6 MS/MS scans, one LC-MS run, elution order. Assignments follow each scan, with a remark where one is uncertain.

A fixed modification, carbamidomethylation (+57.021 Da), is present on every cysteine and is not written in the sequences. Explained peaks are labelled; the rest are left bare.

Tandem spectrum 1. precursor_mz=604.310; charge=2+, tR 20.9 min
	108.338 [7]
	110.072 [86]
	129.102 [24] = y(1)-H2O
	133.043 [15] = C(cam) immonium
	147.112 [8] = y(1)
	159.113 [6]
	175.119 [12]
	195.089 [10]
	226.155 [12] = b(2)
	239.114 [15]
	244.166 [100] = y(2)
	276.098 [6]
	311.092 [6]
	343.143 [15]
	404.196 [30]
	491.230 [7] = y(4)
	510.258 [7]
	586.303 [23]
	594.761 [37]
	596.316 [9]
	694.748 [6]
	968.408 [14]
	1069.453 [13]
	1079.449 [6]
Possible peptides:
1) KPGFTVSCSPK, probability 0.90
Protein's organism: Homo sapiens; Observed mass: 1206.605 Da

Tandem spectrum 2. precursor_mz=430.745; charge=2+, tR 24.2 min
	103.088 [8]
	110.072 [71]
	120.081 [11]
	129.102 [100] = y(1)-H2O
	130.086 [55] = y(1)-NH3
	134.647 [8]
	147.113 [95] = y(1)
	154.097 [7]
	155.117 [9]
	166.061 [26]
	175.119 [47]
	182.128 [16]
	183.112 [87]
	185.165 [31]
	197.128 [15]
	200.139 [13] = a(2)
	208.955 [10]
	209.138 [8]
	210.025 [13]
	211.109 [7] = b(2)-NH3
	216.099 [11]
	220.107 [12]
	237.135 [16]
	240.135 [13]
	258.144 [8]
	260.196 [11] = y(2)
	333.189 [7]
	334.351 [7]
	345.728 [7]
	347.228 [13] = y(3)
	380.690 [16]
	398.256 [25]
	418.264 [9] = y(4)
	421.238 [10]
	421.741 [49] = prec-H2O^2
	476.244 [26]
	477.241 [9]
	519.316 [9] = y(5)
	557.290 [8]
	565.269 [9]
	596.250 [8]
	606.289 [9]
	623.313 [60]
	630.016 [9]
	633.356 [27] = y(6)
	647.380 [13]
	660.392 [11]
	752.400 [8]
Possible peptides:
1) QVNTASIK, probability 0.99
Protein's organism: Homo sapiens; Observed mass: 859.475 Da

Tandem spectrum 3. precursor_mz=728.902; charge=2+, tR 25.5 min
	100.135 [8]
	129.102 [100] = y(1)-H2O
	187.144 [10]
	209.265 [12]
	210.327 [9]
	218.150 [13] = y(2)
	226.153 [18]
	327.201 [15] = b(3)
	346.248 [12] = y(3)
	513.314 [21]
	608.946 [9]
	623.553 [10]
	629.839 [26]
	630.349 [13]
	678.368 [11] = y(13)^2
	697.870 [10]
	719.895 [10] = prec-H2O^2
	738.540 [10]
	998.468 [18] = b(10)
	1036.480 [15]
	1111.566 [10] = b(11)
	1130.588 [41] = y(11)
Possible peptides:
1) TPKGPSSVEDIKAK, probability 0.90
Protein's organism: Homo sapiens; Observed mass: 1455.789 Da

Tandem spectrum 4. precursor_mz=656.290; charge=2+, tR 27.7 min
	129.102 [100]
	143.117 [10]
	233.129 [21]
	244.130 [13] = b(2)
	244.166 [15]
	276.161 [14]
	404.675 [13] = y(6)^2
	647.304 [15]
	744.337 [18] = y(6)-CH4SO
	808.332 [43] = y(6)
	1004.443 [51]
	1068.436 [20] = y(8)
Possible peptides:
1) KDPYPEEMM(ox)R, probability 0.30
2) KDPYPEEM(ox)MR, probability 0.30
3) something unlisted, probability 0.40
These differ only in where the modification sits.
Observed mass: 1310.565 Da

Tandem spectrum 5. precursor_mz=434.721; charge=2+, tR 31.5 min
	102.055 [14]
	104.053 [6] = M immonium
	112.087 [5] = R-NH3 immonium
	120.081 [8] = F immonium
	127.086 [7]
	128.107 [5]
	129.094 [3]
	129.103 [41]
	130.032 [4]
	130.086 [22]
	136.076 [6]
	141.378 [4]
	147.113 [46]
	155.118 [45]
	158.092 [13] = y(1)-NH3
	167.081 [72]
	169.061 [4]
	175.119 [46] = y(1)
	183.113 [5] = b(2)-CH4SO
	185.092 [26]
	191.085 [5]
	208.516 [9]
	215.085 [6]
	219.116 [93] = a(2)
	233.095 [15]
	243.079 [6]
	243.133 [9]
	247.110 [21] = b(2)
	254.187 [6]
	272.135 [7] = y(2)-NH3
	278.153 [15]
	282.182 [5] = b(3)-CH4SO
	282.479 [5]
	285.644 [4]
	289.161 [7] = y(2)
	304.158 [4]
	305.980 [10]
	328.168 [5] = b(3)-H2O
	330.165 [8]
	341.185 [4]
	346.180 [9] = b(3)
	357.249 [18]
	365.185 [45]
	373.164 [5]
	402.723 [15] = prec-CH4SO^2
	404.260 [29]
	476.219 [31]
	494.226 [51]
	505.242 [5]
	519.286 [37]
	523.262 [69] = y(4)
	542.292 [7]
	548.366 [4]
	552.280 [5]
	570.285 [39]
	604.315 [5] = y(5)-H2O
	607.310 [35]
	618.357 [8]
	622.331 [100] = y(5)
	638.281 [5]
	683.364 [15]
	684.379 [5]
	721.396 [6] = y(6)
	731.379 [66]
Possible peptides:
1) M(ox)VVSFNR, probability 0.99
Observed mass: 867.427 Da

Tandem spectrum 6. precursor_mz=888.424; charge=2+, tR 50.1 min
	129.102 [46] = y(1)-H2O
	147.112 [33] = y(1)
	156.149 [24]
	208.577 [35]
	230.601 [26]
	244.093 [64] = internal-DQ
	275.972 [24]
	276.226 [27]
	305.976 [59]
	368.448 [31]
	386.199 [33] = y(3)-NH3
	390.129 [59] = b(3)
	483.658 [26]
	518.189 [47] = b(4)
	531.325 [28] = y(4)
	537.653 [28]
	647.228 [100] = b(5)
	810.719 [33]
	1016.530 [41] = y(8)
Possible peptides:
1) (pyro)-QYDQEIENLEKQQK, probability 0.90
Protein's organism: Homo sapiens; Observed mass: 1774.833 Da

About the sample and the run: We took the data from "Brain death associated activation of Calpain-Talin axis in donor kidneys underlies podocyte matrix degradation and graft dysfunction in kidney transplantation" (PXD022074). The biological source of the sample is Homo sapiens. Recorded for this sample: run type: fraction series; material: kidney cortex biopsy, pooled; fraction: gel slice 05. The proteins underwent trypsin digestion. Run on Q Exactive HF.